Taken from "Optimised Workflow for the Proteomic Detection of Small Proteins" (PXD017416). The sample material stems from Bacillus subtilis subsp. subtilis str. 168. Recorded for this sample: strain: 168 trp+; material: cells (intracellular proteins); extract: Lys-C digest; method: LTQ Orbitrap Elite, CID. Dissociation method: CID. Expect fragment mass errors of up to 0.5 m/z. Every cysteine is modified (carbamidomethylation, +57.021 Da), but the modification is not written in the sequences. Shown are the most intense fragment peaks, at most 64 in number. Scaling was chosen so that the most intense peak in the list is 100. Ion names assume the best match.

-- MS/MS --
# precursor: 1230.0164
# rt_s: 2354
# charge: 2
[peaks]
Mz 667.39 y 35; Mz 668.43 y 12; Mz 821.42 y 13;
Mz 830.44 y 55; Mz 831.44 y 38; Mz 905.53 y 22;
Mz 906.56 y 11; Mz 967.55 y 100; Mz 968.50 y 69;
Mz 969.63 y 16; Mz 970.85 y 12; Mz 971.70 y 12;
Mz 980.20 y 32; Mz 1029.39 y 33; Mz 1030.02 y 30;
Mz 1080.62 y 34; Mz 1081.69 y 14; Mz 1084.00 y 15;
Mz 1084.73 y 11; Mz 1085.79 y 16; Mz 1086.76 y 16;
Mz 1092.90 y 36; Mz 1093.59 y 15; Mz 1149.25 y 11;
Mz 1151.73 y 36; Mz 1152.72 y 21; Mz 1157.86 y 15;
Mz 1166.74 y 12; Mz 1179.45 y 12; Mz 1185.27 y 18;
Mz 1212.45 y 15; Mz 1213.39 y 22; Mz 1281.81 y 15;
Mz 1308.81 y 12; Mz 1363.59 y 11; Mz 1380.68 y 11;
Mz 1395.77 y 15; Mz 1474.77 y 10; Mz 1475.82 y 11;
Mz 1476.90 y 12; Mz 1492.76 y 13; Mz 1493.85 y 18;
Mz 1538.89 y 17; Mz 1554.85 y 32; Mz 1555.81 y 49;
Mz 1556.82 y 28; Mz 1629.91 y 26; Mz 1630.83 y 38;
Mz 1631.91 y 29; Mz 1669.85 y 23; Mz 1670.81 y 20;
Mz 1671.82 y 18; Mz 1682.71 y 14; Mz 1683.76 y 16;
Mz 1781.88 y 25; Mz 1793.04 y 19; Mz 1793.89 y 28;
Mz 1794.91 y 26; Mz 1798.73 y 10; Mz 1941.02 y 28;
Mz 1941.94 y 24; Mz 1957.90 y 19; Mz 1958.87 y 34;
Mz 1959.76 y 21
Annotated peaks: y5 = 667.39 | y6 +Y = 830.44 | y7 +H = 967.55 | y8 +I = 1080.62 | y9 +A = 1151.73 | y12 +CNE = 1554.85 | y13 +D = 1669.85 | y15 +CQ = 1957.90 | y16^2 +V = 1029.39 | y17^2 +I = 1085.79 | b8 = 905.53 | b10 +CN = 1179.45 | b13 +EAI = 1492.76 | b14 +H = 1629.91 | b18^2 = 1092.90 | b13-H2O = 1474.77 | b13-NH3 = 1475.82 | y5 isotope = 668.43 | y6 isotope = 831.44 | b8 isotope = 906.56 | y7 isotope = 968.50 | y8 isotope = 1081.69 | y9 isotope = 1152.72 | b13-NH3 isotope = 1476.90 | y13 isotope = 1670.81
Proposed peptide: MGTIVCQDCNEAIHYFEDEK
Match probability: 99%
Chemical formula: C103H155N27O37S3; Theoretical neutral mass: 2458.0239 Da; Precursor mass error: -2.3 ppm; Intensity explained: 48%; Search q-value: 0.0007; Organism: Bacillus subtilis; Precursor neutral mass: 2458.018 Da